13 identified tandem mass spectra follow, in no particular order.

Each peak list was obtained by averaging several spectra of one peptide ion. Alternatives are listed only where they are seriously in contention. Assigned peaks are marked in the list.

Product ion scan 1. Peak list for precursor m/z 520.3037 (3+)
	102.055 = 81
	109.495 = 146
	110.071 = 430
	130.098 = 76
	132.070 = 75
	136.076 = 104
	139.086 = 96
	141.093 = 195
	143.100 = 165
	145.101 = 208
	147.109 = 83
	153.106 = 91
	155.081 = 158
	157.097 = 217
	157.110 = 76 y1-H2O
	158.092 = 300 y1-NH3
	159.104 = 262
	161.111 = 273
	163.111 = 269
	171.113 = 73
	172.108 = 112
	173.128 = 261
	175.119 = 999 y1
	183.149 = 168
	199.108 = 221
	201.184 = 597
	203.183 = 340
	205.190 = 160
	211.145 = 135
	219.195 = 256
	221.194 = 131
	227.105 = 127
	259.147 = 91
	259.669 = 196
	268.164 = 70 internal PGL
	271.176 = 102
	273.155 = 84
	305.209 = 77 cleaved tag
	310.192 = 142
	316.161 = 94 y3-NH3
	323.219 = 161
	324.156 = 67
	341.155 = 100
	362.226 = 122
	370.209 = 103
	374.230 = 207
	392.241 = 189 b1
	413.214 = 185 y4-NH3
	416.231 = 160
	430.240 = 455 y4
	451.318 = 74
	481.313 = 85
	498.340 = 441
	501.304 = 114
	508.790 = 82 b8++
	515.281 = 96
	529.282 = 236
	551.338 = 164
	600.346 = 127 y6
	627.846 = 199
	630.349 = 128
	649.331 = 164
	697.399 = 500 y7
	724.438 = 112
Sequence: [iTRAQ8plex]-SLGGSRPGLPTGR, probability 99%

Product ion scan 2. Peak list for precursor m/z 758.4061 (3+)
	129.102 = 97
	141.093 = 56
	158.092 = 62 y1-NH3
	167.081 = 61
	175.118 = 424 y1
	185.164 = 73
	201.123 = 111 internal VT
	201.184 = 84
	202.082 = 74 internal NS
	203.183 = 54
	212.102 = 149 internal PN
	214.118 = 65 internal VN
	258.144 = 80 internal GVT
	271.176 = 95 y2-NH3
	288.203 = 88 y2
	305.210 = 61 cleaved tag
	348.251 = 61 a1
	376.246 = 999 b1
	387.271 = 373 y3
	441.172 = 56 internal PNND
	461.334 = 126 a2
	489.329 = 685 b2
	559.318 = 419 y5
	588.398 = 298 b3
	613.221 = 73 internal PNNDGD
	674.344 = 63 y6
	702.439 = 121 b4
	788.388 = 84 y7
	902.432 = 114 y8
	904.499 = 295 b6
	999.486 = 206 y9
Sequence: [iTRAQ8plex]-AIVNSDLGVTPNNDGDVIR, probability 99%

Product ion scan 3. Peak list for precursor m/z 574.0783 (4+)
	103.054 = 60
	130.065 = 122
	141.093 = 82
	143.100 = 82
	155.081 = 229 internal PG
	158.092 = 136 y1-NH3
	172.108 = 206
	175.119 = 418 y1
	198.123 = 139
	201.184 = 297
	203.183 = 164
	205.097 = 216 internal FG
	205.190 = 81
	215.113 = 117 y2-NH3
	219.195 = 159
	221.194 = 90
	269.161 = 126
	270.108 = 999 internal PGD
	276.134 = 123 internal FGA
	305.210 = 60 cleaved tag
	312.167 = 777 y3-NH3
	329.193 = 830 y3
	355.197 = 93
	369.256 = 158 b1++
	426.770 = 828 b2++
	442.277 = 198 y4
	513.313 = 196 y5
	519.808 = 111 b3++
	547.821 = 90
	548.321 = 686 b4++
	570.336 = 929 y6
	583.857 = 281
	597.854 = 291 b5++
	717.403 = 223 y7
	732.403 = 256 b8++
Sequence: [iTRAQ8plex]-K[iTRAQ8plex]DWGVPGDLFGALPGR, probability 99%

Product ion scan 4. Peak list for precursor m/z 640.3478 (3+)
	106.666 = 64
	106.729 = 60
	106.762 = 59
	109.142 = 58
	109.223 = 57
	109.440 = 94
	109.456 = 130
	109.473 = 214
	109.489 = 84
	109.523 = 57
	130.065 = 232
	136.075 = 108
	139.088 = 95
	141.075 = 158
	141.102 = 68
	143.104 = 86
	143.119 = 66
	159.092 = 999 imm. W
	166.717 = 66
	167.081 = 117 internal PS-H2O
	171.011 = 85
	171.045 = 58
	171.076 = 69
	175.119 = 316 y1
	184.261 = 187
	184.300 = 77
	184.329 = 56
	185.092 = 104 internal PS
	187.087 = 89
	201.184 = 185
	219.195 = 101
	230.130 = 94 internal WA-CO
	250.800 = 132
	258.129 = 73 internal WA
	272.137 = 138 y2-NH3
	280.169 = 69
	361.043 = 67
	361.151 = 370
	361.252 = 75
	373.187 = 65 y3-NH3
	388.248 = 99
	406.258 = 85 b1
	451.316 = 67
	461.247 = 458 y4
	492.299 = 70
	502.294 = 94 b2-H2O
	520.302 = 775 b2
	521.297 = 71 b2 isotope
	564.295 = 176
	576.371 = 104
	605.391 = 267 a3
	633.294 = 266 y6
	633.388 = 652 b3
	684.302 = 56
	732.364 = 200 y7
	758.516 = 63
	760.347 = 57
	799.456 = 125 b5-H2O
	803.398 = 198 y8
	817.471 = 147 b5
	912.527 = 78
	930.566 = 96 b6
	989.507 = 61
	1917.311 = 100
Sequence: [iTRAQ8plex]-TNIPSIWAVGDATNR, probability 99%

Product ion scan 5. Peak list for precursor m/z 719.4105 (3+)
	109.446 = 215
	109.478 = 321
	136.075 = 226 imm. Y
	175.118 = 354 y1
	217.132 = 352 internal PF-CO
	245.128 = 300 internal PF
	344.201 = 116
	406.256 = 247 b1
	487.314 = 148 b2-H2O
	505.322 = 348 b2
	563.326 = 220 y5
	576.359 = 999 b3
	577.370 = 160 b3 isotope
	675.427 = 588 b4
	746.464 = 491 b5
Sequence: [iTRAQ8plex]-TVAVAPFVLNYNGALFR, probability 90%

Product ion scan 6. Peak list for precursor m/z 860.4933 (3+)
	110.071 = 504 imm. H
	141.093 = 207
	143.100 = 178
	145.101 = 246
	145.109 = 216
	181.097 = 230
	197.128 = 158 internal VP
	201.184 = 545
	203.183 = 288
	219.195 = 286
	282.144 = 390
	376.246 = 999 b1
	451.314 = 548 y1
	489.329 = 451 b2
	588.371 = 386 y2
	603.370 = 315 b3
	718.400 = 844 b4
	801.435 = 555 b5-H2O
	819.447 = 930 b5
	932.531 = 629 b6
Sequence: [iTRAQ8plex]-ALNDTIITGVPTTINYHK[iTRAQ8plex], probability 90%

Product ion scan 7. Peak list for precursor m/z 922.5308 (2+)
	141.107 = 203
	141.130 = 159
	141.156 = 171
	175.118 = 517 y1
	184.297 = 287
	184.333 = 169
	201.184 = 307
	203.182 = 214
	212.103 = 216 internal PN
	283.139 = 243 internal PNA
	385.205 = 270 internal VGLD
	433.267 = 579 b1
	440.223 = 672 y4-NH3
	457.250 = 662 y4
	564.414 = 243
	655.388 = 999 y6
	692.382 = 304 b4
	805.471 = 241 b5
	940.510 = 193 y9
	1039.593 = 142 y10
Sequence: [iTRAQ8plex]-QTTGIVGLDVVPNAR, probability 99%

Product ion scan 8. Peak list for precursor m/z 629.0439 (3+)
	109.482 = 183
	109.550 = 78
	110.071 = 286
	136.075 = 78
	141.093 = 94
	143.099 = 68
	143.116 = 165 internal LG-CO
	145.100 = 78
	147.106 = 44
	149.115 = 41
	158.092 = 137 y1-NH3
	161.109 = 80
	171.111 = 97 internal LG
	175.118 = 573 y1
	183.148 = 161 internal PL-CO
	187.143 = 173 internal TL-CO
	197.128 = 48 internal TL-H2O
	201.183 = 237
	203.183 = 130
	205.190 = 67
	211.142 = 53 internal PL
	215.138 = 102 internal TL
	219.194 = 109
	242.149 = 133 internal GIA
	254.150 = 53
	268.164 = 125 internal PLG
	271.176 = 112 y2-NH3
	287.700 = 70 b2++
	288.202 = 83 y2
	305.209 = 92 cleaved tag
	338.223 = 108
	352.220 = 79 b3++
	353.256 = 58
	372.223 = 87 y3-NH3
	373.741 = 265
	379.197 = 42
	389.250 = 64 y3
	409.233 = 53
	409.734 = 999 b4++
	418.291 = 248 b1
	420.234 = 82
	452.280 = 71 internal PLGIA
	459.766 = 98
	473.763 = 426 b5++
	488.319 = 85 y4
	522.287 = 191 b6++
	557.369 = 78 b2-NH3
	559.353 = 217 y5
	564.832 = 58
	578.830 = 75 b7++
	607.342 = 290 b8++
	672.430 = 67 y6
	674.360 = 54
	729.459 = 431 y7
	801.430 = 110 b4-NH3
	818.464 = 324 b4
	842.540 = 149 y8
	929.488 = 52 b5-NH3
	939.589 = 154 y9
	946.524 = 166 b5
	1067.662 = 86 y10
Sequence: [iTRAQ8plex]-IREDQPLGIAVTLR, probability 99%

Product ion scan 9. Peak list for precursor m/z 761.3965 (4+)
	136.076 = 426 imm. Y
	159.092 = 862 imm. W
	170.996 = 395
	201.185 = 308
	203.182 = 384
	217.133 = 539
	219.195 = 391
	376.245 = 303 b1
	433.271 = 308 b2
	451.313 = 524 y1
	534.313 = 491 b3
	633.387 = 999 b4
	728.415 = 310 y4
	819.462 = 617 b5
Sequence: [iTRAQ8plex]-AGTVWVNC[Carbamidomethyl]FDVFDAAIPFGGYK[iTRAQ8plex], probability 90%

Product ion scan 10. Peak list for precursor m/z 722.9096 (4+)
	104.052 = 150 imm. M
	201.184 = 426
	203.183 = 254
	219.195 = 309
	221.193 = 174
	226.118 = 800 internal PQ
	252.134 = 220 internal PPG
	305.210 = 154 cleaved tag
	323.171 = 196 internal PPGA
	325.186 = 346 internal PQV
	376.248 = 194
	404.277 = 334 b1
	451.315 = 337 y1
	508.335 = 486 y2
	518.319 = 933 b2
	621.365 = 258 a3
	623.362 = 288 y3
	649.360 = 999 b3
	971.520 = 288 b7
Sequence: [iTRAQ8plex]-VNMPPGAFIAENPQVVALLDGK[iTRAQ8plex], probability 90%

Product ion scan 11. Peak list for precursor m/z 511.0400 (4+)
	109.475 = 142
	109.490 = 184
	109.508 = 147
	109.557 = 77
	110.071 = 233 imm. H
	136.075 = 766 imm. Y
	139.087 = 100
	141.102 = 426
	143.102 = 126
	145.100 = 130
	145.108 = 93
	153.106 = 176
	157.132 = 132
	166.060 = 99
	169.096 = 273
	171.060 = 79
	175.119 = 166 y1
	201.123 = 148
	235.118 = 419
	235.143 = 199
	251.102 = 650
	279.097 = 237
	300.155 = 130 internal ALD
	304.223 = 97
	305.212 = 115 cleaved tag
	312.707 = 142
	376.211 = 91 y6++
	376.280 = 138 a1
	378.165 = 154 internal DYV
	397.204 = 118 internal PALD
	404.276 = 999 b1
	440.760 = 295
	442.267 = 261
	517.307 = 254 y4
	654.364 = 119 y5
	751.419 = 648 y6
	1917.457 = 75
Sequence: [iTRAQ8plex]-VPALDYVDIPHTQIR, probability 90%

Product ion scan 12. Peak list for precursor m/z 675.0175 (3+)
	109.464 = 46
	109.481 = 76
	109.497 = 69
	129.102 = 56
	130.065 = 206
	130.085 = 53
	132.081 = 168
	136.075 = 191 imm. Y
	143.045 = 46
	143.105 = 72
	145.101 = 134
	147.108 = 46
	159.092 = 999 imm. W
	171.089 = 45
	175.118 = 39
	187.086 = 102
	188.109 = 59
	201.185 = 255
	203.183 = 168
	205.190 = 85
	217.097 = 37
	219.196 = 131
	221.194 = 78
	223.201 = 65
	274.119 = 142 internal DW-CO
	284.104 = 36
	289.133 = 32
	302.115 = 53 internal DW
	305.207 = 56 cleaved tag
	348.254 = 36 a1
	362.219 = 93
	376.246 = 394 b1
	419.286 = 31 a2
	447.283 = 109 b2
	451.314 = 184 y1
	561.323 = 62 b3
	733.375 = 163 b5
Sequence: [iTRAQ8plex]-AANDGIDWFDYK[iTRAQ8plex], probability 90%

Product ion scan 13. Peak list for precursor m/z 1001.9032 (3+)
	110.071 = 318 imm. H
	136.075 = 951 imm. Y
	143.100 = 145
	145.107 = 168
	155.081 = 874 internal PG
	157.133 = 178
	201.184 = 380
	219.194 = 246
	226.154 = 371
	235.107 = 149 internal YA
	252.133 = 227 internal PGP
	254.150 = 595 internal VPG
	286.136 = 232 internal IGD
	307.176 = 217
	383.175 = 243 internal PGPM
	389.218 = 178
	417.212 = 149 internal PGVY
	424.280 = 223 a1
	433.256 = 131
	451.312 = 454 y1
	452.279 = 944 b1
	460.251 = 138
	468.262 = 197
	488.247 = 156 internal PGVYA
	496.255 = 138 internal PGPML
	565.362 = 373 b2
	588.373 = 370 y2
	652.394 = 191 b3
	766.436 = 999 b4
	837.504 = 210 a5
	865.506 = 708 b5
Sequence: [iTRAQ8plex]-FLSNVPGVYAIGDVIPGPMLAHK[iTRAQ8plex], probability 90%

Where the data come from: This sample is of Arabidopsis thaliana origin. Method used for fragmentation: HCD.